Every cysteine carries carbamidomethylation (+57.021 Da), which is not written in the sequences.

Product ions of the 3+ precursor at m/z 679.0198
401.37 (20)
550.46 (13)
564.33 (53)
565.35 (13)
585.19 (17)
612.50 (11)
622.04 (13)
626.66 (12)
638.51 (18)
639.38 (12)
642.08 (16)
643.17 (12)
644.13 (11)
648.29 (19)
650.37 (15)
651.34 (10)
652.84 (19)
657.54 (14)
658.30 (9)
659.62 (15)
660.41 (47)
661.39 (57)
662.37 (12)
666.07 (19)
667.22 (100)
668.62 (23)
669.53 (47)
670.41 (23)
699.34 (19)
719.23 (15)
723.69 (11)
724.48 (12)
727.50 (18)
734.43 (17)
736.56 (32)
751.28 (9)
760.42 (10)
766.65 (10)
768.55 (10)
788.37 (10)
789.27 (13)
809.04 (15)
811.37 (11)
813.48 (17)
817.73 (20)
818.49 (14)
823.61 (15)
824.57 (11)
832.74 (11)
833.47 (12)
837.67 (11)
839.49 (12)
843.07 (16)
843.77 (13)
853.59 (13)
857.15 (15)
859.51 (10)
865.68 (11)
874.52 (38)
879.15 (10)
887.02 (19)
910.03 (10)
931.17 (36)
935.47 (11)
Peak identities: 401.37 (y3 +LIR) | 564.33 (y4 +Y) | 734.43 (y6 +GL) | 935.47 (y8 +SN) | 699.34 (b7) | 736.56 (b16²⁺) | 874.52 (b18²⁺ +YL) | 931.17 (b19²⁺ +I) | 565.35 (y4 M+1)
Peptide call: EGLASLQGTGADSNGLYLIR [very likely]
Calculated mass: 2034.0382 Da
Bonds covered: 7 of 19
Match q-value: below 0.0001
Neutral mass: 2034.038 Da
Residues the ladder does not order: E1-Q7, G8-D12, S13-N14, G15-L16

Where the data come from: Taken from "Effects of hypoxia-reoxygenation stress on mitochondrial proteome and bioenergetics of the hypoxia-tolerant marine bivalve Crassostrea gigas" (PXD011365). Sample species: Magallana gigas. Experimental condition: material: gill mitochondria; extract: phosphoprotein-enriched mitochondrial proteins. Cleaved with trypsin. Fragments were measured at unit resolution, so match them within 0.5 m/z.